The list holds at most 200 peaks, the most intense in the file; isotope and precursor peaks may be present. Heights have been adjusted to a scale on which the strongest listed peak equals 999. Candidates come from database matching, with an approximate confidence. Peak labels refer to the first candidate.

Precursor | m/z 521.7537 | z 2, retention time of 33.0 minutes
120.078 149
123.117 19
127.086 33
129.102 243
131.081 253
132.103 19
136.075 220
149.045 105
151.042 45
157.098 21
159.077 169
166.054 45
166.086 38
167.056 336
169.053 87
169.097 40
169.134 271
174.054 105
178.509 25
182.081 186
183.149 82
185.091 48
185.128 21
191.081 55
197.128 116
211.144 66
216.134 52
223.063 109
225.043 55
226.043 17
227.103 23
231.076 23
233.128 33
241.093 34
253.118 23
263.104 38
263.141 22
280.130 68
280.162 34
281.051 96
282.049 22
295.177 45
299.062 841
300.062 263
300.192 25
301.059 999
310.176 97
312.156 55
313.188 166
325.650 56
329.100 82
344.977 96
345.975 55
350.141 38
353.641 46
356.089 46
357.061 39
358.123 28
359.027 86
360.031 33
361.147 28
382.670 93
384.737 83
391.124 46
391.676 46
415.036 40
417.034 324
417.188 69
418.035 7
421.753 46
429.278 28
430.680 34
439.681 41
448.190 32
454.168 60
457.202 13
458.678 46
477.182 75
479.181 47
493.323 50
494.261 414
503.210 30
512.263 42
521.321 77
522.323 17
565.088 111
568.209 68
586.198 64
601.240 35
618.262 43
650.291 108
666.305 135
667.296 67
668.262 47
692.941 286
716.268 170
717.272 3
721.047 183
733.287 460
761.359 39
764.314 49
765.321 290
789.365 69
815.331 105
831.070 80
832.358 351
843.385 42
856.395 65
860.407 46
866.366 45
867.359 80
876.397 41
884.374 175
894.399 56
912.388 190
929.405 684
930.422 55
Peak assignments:
120.078  Imm-F
166.086  y1
183.149  a2
211.144  b2
263.104  y2-NH3
280.130  y2
312.156  int PVD
417.188  y3
454.168  int DSNH
494.261  b5-H2O
512.263  b5
601.240  y5-NH3
618.262  y5
650.291  int PVDSNH
716.268  y6-NH3
717.272  y6-NH3 isotope
733.287  y6
815.331  y7-NH3
832.358  y7
912.388  y8-NH3
929.405  y8
Call: IPVDSNHNF
Est. probability: 0.99
Intensity explained: 26%; Cleavages seen: 8 of 8; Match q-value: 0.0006

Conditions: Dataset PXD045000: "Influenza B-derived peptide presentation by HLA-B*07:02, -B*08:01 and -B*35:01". The analysed material came from Homo sapiens. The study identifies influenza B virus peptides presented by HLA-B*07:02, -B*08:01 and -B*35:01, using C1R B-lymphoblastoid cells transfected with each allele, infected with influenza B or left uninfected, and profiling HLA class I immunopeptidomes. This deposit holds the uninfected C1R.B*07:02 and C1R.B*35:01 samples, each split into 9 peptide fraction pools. Cryomilled cell lysis, HLA-I immunoaffinity purification with W6/32, acid elution, RP-HPLC fractionation pooled into 9 pools, iRT peptides spiked; DDA LC-MS/MS on Q Exactive Plus. Enzyme field: none; sample not digested.